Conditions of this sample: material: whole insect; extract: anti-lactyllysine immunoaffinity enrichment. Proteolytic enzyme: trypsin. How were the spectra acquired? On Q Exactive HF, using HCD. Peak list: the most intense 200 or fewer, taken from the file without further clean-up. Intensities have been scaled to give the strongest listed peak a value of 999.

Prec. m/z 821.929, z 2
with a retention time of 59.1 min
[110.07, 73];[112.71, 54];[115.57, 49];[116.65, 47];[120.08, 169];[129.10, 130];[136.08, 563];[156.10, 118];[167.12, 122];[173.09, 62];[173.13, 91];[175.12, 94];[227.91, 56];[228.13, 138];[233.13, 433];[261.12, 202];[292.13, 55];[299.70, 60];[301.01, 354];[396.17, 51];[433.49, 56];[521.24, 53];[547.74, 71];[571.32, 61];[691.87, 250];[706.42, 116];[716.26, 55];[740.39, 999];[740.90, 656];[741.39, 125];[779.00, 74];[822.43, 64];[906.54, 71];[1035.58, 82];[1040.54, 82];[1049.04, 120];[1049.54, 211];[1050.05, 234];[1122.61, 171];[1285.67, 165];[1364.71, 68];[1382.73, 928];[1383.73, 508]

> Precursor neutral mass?
1641.843 Da, the result of (m/z minus 1.00728) times 2.

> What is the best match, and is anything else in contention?
YPPYSEK(+72.02)GLTFLR
Conf.: good, 90%

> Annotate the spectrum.
* 120.08 = imm. F
* 136.08 = imm. Y
* 175.12 = y1
* 233.13 = a2
* 261.12 = b2
* 521.24 = b4
* 691.87 = y11++
* 706.42 = y6
* 740.39 = y12++
* 740.90 = y12++ isotope
* 741.39 = y12++ 2nd isotope
* 906.54 = y7
* 1035.58 = y8
* 1122.61 = y9
* 1285.67 = y10
* 1364.71 = y11-H2O
* 1382.73 = y11
* 1383.73 = y11 isotope